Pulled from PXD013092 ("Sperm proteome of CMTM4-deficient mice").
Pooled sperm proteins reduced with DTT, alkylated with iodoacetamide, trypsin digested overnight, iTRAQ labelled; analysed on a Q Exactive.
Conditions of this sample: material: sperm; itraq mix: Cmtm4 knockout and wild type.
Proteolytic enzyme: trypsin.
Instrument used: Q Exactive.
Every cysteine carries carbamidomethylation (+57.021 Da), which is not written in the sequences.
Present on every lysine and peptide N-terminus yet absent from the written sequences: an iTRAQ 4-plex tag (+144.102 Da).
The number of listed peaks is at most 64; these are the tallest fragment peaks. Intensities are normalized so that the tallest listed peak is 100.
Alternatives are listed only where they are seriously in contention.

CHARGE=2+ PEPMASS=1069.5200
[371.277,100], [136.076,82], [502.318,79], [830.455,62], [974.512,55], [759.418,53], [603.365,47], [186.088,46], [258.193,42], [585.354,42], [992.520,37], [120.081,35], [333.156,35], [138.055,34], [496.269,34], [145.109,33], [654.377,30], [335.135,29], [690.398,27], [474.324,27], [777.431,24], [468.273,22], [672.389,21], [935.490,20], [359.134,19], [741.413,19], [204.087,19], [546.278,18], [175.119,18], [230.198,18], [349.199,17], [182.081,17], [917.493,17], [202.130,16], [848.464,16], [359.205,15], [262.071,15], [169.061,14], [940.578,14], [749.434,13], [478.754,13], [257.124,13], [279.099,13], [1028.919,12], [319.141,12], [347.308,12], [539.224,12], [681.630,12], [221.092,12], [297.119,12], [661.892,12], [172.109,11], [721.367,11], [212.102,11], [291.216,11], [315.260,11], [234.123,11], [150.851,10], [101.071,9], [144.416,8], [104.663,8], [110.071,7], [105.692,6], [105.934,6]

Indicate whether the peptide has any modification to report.
None to report.

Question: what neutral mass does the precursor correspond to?
Multiplying (m/z − 1.00728) by 2 gives a neutral mass of 2137.025 Da.

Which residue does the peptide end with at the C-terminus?
Y, that is, tyrosine.

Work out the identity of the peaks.
| m/z | ion |
|---|---|
| 101.071 | Imm-Q |
| 120.081 | Imm-F |
| 136.076 | Imm-Y |
| 145.109 | intact tag |
| 182.081 | y1+ |
| 186.088 | internal GQ |
| 221.092 | internal YG |
| 230.198 | a1+ |
| 257.124 | internal GQA |
| 258.193 | b1+ |
| 279.099 | y2-NH3+ |
| 319.141 | internal GNF |
| 333.156 | internal FGQ |
| 335.135 | internal YGN |
| 371.277 | b2+ |
| 474.324 | a3+ |
| 502.318 | b3+ |
| 585.354 | b4-H2O+ |
| 603.365 | b4+ |
| 672.389 | b5-H2O+ |
| 690.398 | b5+ |
| 749.434 | a6+ |
| 759.418 | b6-H2O+ |
| 777.431 | b6+ |
| 830.455 | b7-H2O+ |
| 848.464 | b7+ |
| 917.493 | b8-H2O+ |
| 935.490 | b8+ |
| 974.512 | b9-H2O+ |
| 992.520 | b9+ |

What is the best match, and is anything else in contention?
ILMTSSASGIYGNFGQANY - very strong, 99%

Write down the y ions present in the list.
y1.